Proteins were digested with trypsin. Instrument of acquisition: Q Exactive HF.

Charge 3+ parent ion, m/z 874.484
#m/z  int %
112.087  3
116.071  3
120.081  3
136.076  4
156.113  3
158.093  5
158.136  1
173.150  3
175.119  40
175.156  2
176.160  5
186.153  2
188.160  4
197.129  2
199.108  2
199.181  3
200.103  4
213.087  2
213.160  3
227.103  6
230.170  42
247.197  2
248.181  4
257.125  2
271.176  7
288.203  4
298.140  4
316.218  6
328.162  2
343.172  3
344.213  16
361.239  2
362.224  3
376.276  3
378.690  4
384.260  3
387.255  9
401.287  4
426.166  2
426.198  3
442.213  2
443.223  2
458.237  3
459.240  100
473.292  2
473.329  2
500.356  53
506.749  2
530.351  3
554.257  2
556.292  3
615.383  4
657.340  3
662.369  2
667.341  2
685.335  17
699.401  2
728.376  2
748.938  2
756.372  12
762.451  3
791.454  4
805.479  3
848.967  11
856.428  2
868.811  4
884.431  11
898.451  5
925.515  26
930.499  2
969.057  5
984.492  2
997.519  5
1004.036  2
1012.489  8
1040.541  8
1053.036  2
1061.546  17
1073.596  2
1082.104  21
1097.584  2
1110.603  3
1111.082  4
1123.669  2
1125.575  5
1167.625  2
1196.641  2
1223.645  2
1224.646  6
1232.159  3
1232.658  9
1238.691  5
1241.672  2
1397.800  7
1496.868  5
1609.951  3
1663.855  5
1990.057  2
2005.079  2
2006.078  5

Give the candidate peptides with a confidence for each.
[TMT6plex]-NDPEAQQLVK[TMT6plex]DYFDVLIR
How sure: 99%

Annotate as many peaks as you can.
{"175.12": "y1 +R", "288.20": "y2 +I", "401.29": "y3 +L", "500.36": "y4 +V", "615.38": "y5 +D", "762.45": "y6 +F", "925.52": "y7 +Y", "1040.54": "y8 +D", "1397.80": "y9 +K[TMT6plex]", "699.40": "y9^2", "1496.87": "y10 +V", "748.94": "y10^2", "1609.95": "y11 +L", "805.48": "y11^2", "969.06": "y14^2 +AQQ", "1082.10": "y16^2 +PE", "344.21": "b1 +[TMT6plex]-N", "459.24": "b2 +D", "556.29": "b3 +P", "685.34": "b4 +E", "756.37": "b5 +A", "884.43": "b6 +Q", "1012.49": "b7 +Q", "1125.58": "b8 +L", "1224.65": "b9 +V", "791.45": "b10^2 +K[TMT6plex]", "848.97": "b11^2 +D", "930.50": "b12^2 +Y", "1004.04": "b13^2 +F", "1061.55": "b14^2 +D", "1111.08": "b15^2 +V", "1167.63": "b16^2 +L", "158.09": "y1-NH3", "271.18": "y2-NH3", "384.26": "y3-NH3", "1073.60": "y16-NH3^2", "442.21": "b2-NH3", "1053.04": "b14-NH3^2", "316.22": "a1", "657.34": "a4", "728.38": "a5", "984.49": "a7", "1097.58": "a8", "1196.64": "a9", "868.81": "precursor-NH3^3", "199.11": "internal PE-CO", "200.10": "internal AQ", "213.09": "internal DP", "213.16": "internal LV", "227.10": "internal PE", "257.13": "internal QQ", "298.14": "internal PEA", "328.16": "internal AQQ", "426.17": "internal DYF", "426.20": "internal PEAQ", "473.29": "internal K[TMT6plex]D", "554.26": "internal PEAQQ", "667.34": "internal PEAQQL", "112.09": "imm R-NH3", "120.08": "imm F", "136.08": "imm Y", "230.17": "intact tag"}

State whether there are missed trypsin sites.
The number of missed sites is 1: after K10.

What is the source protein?
Phycobiliprotein ApcE (apcE, P28035, Synechococcus sp.), residues 218 to 235.

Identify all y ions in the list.
y1, y2, y3, y4, y5, y6, y7, y8, y9, y10, y11, y14 and y16.